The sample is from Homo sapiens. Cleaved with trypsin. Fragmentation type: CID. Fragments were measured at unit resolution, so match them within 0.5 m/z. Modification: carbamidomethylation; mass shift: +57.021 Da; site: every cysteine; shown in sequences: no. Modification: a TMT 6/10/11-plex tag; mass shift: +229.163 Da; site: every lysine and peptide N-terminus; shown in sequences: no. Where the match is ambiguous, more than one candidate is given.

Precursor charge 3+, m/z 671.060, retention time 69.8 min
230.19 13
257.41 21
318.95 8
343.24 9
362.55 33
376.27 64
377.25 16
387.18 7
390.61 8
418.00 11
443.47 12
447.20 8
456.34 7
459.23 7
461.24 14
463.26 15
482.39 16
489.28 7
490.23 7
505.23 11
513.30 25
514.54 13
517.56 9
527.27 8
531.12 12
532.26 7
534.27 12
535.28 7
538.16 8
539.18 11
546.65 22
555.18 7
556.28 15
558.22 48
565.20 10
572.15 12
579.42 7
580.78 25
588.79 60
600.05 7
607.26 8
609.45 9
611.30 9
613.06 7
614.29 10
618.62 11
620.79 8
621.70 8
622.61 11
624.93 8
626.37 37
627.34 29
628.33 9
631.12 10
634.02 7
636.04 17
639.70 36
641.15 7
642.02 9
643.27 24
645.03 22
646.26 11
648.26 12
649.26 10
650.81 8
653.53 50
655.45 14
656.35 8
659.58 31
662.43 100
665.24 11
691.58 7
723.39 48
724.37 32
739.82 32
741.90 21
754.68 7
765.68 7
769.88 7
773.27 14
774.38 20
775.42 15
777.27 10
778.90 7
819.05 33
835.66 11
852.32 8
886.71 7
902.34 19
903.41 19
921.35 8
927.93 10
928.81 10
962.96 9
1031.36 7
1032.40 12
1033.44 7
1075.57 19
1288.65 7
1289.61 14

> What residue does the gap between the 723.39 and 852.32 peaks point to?
The residue mass of glutamate (E) is 129.04, which matches the gap of 128.93.

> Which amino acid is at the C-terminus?
Lysine (K)

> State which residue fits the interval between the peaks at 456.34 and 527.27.
A residue mass of 71.04, that of alanine (A), matches the observed gap of 70.93.

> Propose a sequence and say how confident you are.
LIAVFEEQEPLHK
Reliability: 99%
Alternative assignments: n/a

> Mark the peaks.
343.24 = b1+ | 376.27 = y1+ | 377.25 = y1+ isotope | 456.34 = b2+ | 513.30 = y2+ | 527.27 = b3+ | 555.18 = y7++ | 580.78 = b8++ | 626.37 = y3+ or b4+ | 636.04 = b9-H2O++ | 645.03 = b9++ | 665.24 = parent-H2O+++ | 723.39 = y4+ | 778.90 = y11++ | 852.32 = y5+ | 1288.65 = b9+